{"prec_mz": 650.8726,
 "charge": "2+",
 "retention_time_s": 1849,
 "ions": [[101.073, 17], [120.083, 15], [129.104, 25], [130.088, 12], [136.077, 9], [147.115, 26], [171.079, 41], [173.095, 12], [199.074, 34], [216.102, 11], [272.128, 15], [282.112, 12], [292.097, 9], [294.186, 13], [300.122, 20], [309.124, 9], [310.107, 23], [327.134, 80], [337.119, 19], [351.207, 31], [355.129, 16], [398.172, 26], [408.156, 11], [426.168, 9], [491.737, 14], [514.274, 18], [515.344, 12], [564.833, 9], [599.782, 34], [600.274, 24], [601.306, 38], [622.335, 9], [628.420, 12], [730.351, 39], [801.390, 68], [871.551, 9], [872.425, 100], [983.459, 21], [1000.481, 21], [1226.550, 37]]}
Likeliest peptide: TAEQDKIIVQR
How sure: highly likely
Chemical formula: C55H97N17O19; Theoretical neutral mass: 1299.7147 Da; Error: +12.3 ppm; Share of listed intensity explained: 4%; Measured neutral mass: 1299.731 Da; Order not fixed by the main ion series: T1-A2, E3-Q4, D5-K6, I7-R11
Peak identities:
| m/z | ion |
|---|---|
| 628.420 | y5 |
| 173.095 | b2 |
| 564.833 | y9²⁺ |
| 871.551 | y7 |

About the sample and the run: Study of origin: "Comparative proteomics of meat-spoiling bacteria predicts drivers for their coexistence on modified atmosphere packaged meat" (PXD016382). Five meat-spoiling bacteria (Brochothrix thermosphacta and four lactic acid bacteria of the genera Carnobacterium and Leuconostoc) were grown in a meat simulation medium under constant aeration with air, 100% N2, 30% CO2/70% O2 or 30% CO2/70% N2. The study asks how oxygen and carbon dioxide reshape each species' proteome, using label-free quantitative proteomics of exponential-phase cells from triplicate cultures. Recorded for this sample: material: bacterial cells; medium: meat simulation medium; time: exponential growth phase. Peptides were produced with trypsin as the protease. Note that the data were acquired on Q Exactive HF-X with HCD fragmentation.